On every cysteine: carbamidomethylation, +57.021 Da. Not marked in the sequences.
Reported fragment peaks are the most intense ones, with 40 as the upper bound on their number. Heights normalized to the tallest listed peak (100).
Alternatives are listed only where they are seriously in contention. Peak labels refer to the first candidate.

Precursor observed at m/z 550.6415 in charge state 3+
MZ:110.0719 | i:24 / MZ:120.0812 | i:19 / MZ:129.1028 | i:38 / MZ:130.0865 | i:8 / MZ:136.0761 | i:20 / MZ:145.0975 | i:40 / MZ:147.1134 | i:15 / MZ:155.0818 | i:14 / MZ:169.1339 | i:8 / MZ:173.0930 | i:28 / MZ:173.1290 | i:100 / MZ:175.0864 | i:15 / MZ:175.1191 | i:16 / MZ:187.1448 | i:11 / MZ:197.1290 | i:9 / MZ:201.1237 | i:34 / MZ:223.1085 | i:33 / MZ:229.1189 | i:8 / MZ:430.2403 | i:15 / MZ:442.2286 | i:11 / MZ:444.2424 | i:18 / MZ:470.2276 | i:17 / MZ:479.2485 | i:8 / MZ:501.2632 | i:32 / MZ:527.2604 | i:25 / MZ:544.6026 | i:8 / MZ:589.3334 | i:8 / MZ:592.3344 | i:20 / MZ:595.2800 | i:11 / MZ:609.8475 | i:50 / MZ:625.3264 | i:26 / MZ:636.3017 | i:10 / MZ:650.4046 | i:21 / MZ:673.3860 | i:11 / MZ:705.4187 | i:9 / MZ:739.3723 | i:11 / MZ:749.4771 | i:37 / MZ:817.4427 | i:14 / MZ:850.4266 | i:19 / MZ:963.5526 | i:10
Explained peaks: {"y1": 147.1134, "y5": 589.3334, "y7": 817.4427, "b4": 479.2485, "b5": 592.3344, "b6": 705.4187, "y1-H2O": 129.1028, "y1-NH3": 130.0865, "y3-NH3++": 173.0930, "imm. H": 110.0719}
Peptide call: RHNALIQEVINQSK
Match confidence: 0.90
Modifications: none; Mass error: +1.1 ppm; Share of listed intensity explained: 21%; Cleavages seen: 6 of 13; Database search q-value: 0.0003; Source protein: Cullin-2 (cul2, A0A8M9P612); Protein positions: 695-708; Organism: Danio rerio; Neutral mass: 1648.903 Da; Peptide ends: one end was not made by the enzyme; Order taken from the database: R1-A4, E8-V9, I10-S13

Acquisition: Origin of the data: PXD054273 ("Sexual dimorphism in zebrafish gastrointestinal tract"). The sample derives from Danio rerio. Proteolytic enzyme: trypsin. MS/MS on Q Exactive HF, fragmentation by HCD.